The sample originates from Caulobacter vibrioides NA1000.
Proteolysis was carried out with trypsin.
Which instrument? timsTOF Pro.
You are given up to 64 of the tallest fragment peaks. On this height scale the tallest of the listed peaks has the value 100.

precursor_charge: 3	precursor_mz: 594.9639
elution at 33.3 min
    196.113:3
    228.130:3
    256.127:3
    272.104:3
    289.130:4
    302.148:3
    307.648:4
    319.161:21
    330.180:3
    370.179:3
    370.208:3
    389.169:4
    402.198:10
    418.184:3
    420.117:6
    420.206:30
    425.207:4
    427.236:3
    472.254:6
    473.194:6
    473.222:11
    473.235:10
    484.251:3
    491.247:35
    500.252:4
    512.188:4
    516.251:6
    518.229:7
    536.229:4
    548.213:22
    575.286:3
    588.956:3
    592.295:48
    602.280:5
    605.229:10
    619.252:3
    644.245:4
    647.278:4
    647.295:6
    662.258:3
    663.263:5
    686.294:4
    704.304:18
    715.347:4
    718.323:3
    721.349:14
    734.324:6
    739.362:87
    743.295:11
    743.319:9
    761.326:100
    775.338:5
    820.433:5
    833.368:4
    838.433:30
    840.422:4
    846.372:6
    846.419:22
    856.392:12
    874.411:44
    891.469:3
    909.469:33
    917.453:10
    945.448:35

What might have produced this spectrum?
C(cam)KGSDVGGIAVFTATDGK, 99%

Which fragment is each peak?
[(761.326, "b8"), (739.362, "y7"), (592.295, "y6"), (874.411, "b9"), (491.247, "y5"), (945.448, "b10"), (909.469, "y9"), (420.206, "y4"), (838.433, "y8"), (548.213, "b5"), (846.419, "a9"), (319.161, "y3"), (704.304, "b7"), (721.349, "y7-H2O"), (856.392, "b9-H2O"), (473.222, "b10++"), (917.453, "a10"), (473.235, "y5-H2O"), (402.198, "y4-H2O"), (743.319, "b8-H2O"), (647.278, "b6"), (289.130, "b2"), (389.169, "internal-TATD"), (686.294, "b7-H2O"), (272.104, "b2-NH3"), (588.956, "p-H2O+++")]